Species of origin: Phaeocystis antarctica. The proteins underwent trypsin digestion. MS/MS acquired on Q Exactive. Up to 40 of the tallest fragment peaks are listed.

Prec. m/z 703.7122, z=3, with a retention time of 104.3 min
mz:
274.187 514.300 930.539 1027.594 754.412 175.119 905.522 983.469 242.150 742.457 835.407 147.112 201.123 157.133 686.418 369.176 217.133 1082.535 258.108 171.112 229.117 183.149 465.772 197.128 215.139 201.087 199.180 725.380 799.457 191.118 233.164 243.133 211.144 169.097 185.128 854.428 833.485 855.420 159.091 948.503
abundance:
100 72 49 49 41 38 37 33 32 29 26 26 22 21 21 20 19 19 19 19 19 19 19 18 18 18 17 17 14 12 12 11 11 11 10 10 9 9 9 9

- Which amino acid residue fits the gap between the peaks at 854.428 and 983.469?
  The gap is 129.041, which matches glutamate (E), residue mass 129.043.

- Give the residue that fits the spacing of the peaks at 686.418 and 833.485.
  A difference of 147.067 is observed; it matches phenylalanine (F), residue mass 147.068.

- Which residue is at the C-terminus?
  Arginine, R.

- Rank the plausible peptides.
  KEPAAEVEEVPPFALLDVR
Match probability: 99%

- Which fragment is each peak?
  175.12 (y(1)+), 274.19 (y(2)+), 686.42 (y(6)+), 833.49 (y(7)+), 930.54 (y(8)+), 465.77 (y(8)++), 1027.59 (y(9)+), 514.30 (y(9)++), 725.38 (b(7)+), 854.43 (b(8)+), 983.47 (b(9)+), 1082.54 (b(10)+), 169.10 (b(3)-H2O++), 157.13 (int AL-CO), 185.13 (int AL), 197.13 (int VP), 201.09 (int AE), 201.12 (int EV-CO), 229.12 (int EV), 369.18 (int EPAA)

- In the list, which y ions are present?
  y1, y2, y6, y7, y8 and y9.